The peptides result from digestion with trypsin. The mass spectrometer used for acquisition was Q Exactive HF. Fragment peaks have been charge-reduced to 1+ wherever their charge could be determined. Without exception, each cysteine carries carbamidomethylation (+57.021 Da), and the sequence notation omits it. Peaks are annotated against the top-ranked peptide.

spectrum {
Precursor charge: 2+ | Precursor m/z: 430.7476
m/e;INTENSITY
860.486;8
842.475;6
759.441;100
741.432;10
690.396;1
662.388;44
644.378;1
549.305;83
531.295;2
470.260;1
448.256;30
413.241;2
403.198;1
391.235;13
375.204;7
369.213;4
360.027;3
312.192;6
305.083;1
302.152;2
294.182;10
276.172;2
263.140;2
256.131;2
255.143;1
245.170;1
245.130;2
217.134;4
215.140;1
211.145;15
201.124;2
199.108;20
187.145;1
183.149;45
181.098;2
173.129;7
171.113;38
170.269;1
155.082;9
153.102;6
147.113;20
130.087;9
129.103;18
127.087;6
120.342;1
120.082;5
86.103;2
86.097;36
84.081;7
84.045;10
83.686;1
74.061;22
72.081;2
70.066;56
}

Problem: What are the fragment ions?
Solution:
* 147.113 = y1
* 294.182 = y2
* 391.235 = y3
* 448.256 = y4
* 549.305 = y5
* 662.388 = y6
* 759.441 = y7
* 199.108 = b2
* 312.192 = b3
* 413.241 = b4
* 470.260 = b5
* 129.103 = y1-H2O
* 130.087 = y1-NH3
* 276.172 = y2-H2O
* 531.295 = y5-H2O
* 644.378 = y6-H2O
* 741.432 = y7-H2O
* 181.098 = b2-H2O
* 74.061 = a1
* 171.113 = a2
* 860.486 = precursor
* 127.087 = int(GP-CO)
* 155.082 = int(GP)
* 183.149 = int(PI-CO)
* 187.145 = int(IT-CO)
* 211.145 = int(PI)
* 215.140 = int(IT)
* 217.134 = int(PF-CO)
* 245.130 = int(PF)
* 256.131 = int(TGP)
* 302.152 = int(GPF)
* 369.213 = int(PITG)
* 403.198 = int(TGPF)
* 70.066 = Imm-P
* 84.081 = Imm-K-NH3
* 86.097 = Imm-L/I
* 120.082 = Imm-F

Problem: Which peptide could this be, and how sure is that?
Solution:
#1 TPITGPFK: near certain, 99%